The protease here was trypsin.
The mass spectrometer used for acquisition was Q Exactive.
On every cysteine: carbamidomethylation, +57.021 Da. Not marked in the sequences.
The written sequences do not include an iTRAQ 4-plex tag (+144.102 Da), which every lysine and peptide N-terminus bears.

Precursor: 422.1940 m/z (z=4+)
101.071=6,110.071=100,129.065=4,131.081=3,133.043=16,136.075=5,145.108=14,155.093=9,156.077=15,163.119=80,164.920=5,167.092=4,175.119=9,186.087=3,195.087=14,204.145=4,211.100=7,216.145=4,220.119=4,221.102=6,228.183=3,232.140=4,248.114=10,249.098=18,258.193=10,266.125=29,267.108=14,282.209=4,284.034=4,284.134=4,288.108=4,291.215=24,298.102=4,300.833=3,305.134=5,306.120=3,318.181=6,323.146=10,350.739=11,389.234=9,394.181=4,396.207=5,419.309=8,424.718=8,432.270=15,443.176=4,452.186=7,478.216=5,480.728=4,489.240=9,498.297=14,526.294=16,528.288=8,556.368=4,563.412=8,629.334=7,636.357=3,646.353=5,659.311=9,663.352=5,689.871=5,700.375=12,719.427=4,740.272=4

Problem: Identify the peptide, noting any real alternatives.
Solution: {"LMHHQGECAGHQH": 0.99}

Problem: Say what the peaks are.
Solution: immonium H at 110.071, y2-H2O at 266.125, b3 at 526.294, immonium C(cam) at 133.043, y1 at 156.077, y2-NH3 at 267.108, a3 at 498.297, intact tag at 145.108, internal HQG at 323.146, b1 at 258.193, b7 2+ at 489.240, b2 at 389.234, b6 2+ at 424.718, y3 2+ at 211.100, internal HQGE at 452.186, immonium Q at 101.071, b4 at 663.352, y4 at 478.216, b5 2+ at 396.207, internal AGHQ at 394.181, y2 at 284.134, b7-NH3 2+ at 480.728

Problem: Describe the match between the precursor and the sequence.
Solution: Against the calculated m/z of 422.1931, the error is +2.2 ppm.

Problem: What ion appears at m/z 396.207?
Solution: That's b5 2+ at m/z 396.207, in other words the first 5 residues (LMHHQ), charge 2+.

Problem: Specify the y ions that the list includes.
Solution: y1, y2, y3 and y4.

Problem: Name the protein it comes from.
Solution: F-actin-capping protein subunit alpha-3 (Capza3, P70190), residues 43 to 55.